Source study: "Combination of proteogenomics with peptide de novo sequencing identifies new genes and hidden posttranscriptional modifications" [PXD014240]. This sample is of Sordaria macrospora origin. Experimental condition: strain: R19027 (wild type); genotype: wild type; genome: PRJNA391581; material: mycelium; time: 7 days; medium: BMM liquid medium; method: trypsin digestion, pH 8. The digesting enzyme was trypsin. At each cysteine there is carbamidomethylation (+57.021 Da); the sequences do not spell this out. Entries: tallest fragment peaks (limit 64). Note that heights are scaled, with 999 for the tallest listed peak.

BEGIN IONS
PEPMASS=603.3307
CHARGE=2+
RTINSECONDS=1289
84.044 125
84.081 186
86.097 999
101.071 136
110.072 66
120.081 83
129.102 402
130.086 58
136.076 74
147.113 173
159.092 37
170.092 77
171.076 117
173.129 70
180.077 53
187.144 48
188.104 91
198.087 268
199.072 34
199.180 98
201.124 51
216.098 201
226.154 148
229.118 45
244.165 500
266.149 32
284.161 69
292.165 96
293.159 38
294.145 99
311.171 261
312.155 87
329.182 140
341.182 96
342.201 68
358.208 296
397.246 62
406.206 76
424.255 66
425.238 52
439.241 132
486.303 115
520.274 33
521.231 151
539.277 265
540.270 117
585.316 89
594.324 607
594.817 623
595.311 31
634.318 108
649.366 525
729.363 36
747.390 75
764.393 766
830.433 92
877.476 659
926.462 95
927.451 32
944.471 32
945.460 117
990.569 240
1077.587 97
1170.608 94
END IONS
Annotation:
y1 147.113
y2 244.165
y3 358.208
y4 486.303
y5 649.366
y6 764.393
y7 877.476
y7^2 439.241
y8 990.569
y9 1077.587
b2 216.098
b3 329.182
y1-H2O 129.102
y1-NH3 130.086
y2-H2O 226.154
y3-NH3 341.182
b2-H2O 198.087
b2-NH3 199.072
b3-H2O 311.171
b3-NH3 312.155
b4-H2O 424.255
b4-NH3 425.238
b5-H2O 539.277
b5-NH3 540.270
b7-H2O 830.433
b8-NH3 945.460
a1 101.071
a2 188.104
precursor-H2O^2 594.324
precursor-NH3^2 594.817
int. SI-CO 173.129
int. SI 201.124
int. LD 229.118
int. YK 292.165
int. ILD 342.201
int. YKN 406.206
int. LDYK 520.274
int. DYKN 521.231
imm(Q-NH3) 84.044
imm(K-NH3) 84.081
imm(L/I) 86.097
imm(Y) 136.076
Sequences that fit:
1) QSILDYKNPK - 0.99
PTMs: none; Elemental formula: C54H88N14O17; Precursor error: +1.4 ppm; Explained intensity: 86%; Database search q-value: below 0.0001; Protein's organism: Sordaria macrospora; Residues whose order the peaks leave open: none